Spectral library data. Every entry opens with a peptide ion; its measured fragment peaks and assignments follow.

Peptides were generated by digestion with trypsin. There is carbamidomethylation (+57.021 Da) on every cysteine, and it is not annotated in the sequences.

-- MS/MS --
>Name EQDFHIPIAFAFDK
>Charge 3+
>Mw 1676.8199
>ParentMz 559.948
Peak m/z & norm. int. & assignment \\
120.081 & 93 & imm F \\
129.066 & 35 &  \\
129.102 & 20 & y(1)-H2O+ \\
130.086 & 15 & y(1)-NH3+ \\
147.113 & 31 & y(1)+ \\
183.149 & 61 & internal-IP-CO \\
191.118 & 38 & internal-AF-CO \\
211.145 & 21 & internal-IP \\
219.113 & 43 & internal-AF \\
223.155 & 13 & internal-HI-CO \\
240.098 & 32 & b(2)-H2O+ \\
251.150 & 12 & internal-HI \\
262.139 & 44 & y(2)+ \\
282.181 & 11 & internal-PIA \\
285.134 & 10 & internal-FH \\
290.150 & 31 & internal-AFA \\
334.139 & 6 & internal-AFD \\
355.124 & 18 & b(3)-H2O+ \\
382.153 & 6 &  \\
400.161 & 34 & internal-DFH \\
409.209 & 56 & y(3)+ \\
480.245 & 49 & y(4)+ \\
500.286 & 10 & internal-PIAFA \\
513.248 & 11 & internal-DFHI \\
611.259 & 22 &  \\
612.251 & 11 &  \\
622.227 & 14 &  \\
627.315 & 44 & y(5)+ \\
629.268 & 14 & a(5)+ \\
639.252 & 79 & b(5)-H2O+ \\
657.265 & 32 & b(5)+ \\
698.351 & 100 & y(6)+ \\
724.343 & 15 &  \\
735.313 & 19 &  \\
752.337 & 85 & b(6)-H2O+ \\
770.346 & 12 & b(6)+ \\
811.444 & 18 &  \\
849.392 & 10 & b(7)-H2O+ \\
908.489 & 58 & y(8)+ \\
962.480 & 13 & b(8)-H2O+ \\
P(correct): 0.99